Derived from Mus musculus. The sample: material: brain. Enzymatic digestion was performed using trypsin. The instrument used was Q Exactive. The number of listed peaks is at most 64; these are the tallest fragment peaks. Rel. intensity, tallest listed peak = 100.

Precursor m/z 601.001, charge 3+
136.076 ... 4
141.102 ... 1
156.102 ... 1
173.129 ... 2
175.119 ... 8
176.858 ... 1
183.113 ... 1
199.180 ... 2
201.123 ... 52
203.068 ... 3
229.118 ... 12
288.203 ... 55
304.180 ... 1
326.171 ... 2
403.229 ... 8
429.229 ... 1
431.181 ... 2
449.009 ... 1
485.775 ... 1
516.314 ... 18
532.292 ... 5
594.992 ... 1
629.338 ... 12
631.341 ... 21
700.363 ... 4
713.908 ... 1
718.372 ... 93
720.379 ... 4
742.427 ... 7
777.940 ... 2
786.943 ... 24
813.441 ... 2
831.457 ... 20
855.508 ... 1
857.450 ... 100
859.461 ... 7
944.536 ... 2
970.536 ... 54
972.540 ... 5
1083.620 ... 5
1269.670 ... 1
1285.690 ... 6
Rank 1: DIFRPLDILSDLDLR, 0.99
Explained intensity: 94%; Cleavages seen: 12 of 14; Source protein: Leucine-rich repeat LGI family member 3 (Lgi3, Q8K406); Protein positions: 154-168; Residues the ladder does not order: D1-I2, F3-R4
Peak assignments:
175.119,y1+
201.123,a2+
203.068,internal SD
229.118,b2+
288.203,y2+
326.171,internal PLD
403.229,y3+
429.229,b7++
485.775,b8++
516.314,y4+
532.292,b4+
594.992,precursor-H2O+++
629.338,b5+
631.341,y5+
700.363,y6-H2O+
718.372,y6+
742.427,b6+
777.940,y13-H2O++
786.943,y13++
813.441,y7-H2O+
831.457,y7+
857.450,b7+
944.536,y8+
970.536,b8+
1083.620,b9+
1285.690,b11+